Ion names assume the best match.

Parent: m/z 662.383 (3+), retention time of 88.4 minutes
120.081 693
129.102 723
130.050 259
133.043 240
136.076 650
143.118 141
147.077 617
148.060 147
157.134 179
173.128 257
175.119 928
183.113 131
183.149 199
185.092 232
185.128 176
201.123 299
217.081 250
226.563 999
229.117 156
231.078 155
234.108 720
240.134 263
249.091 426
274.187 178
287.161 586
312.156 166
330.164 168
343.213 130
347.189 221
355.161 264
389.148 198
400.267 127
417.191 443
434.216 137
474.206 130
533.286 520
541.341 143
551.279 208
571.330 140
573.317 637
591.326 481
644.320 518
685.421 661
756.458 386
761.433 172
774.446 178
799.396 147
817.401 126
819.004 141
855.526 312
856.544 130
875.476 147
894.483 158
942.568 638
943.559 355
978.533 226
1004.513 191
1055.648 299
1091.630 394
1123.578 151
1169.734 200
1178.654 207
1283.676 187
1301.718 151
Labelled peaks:
347.189	y3
685.421	y6
343.213	y6^2
756.458	y7
855.526	y8
942.568	y9
1055.648	y10
249.091	b2
817.401	b8
129.102	y1-18
330.164	y3-17
185.092	b2-64
231.078	b2-18
799.396	b8-18
Proposed peptide: M[Oxidation]TTPSLGLLLSVAPIKAEK
Match probability: 0.90
Modifications: oxidation on M1; Calculated monoisotopic mass: 1984.1279 Da; Explained intensity: 23%; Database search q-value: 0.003; Protein: Alcohol dehydrogenase, class IV (Ferpe_1767, H9UE77); Organism: Fervidobacterium pennivorans; Measured neutral mass: 1984.127 Da; Specificity: one end was not made by the enzyme

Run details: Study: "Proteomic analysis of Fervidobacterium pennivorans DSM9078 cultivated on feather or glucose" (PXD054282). The sample analysed here came from Fervidobacterium pennivorans DSM 9078. Proteolysis was carried out with trypsin. Source instrument: Orbitrap Exploris 480.